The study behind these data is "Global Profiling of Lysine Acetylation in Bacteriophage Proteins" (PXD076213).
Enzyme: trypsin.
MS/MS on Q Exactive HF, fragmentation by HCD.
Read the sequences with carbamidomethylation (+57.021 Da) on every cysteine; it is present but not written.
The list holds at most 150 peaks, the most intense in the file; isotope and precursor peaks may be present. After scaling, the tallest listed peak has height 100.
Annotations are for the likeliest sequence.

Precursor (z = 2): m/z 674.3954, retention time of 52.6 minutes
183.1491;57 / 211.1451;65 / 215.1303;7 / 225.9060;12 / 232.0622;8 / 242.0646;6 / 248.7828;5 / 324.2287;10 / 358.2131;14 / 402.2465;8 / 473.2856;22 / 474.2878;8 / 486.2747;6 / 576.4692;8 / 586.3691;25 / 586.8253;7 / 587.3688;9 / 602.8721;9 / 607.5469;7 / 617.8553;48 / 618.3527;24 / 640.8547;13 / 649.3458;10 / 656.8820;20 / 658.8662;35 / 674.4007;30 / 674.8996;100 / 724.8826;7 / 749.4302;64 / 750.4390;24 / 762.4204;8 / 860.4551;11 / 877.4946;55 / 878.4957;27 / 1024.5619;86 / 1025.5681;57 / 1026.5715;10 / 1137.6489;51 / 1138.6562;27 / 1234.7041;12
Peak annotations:
ion	m/z
a2	183.1491
b2	211.1451
b3	324.2287
int PLF	358.2131
y3	402.2465
y4	473.2856
y4 13C	474.2878
int PLFQ	486.2747
y5	586.3691
y5 13C	587.3688
y10²⁺	617.8553
y10²⁺ 13C	618.3527
prec²⁺	674.4007
y6	749.4302
y6 13C	750.4390
b6	762.4204
y7-NH3	860.4551
y7	877.4946
y7 13C	878.4957
y8	1024.5619
y8 13C	1025.5681
y8 13C2	1026.5715
y9	1137.6489
y9 13C	1138.6562
y10	1234.7041
Rank 1: LPLFQYIANLR
Confidence: 0.99
Precursor error: +3.8 ppm
Share of listed intensity explained: 75%
Bonds covered: 8 of 10
Measured neutral mass: 1346.776 Da